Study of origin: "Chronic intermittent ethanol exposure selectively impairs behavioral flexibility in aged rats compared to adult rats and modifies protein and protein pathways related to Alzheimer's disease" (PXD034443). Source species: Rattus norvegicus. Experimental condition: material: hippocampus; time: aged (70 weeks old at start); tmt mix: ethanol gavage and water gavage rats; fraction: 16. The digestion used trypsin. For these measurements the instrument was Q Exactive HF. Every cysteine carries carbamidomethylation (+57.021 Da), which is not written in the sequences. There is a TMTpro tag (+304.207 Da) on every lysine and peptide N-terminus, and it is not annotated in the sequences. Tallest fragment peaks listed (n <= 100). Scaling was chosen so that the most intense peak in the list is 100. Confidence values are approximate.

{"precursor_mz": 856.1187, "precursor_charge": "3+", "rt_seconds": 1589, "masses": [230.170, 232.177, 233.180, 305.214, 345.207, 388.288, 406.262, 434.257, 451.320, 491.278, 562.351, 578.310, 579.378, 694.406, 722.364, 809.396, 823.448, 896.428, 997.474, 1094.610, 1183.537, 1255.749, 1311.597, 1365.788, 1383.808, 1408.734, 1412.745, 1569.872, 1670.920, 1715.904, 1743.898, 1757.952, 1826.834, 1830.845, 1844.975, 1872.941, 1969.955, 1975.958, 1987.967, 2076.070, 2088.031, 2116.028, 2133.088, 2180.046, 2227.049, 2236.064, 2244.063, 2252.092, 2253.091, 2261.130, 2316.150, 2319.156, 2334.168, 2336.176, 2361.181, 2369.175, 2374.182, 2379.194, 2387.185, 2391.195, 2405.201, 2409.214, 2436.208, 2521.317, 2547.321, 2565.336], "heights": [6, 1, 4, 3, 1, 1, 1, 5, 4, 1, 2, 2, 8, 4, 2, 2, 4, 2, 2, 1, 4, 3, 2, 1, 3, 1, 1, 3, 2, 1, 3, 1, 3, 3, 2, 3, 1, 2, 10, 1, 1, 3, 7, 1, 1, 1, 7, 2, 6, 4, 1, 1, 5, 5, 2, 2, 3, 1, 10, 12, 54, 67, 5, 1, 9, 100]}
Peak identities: intact tag = 305.214, a1 = 406.262, b1 = 434.257, y1 = 451.320, b2 = 491.278, y2-NH3 = 562.351, b3 = 578.310, y2 = 579.378, y3 = 694.406, b5 = 722.364, b6 = 809.396, y4 = 823.448, b7 = 896.428, b8 = 997.474, b10 = 1183.537, y5 = 1255.749, b11 = 1311.597, y6-H2O = 1365.788, y6 = 1383.808, y8 = 1569.872, y9 = 1670.920, a12 = 1715.904, b12 = 1743.898, y10 = 1757.952, y11 = 1844.975, b13 = 1872.941, b14-H2O = 1969.955, b14 = 1987.967, y14 = 2076.070, a15 = 2088.031, b15 = 2116.028, y15 = 2133.088
Peptide: EGSGSSSTGEQKEDQK
Assignment confidence: 0.99
Modifications: only the fixed ones; Formula: C87[13C]21H179N23[15N]6O41; Monoisotopic mass: 2565.3340 Da; Error: +0.1 ppm; Share of listed intensity explained: 22%; Backbone bonds with an ion: 13 of 15; Protein: Stress-70 protein, mitochondrial (Hspa9, P48721); Position in protein: 660-675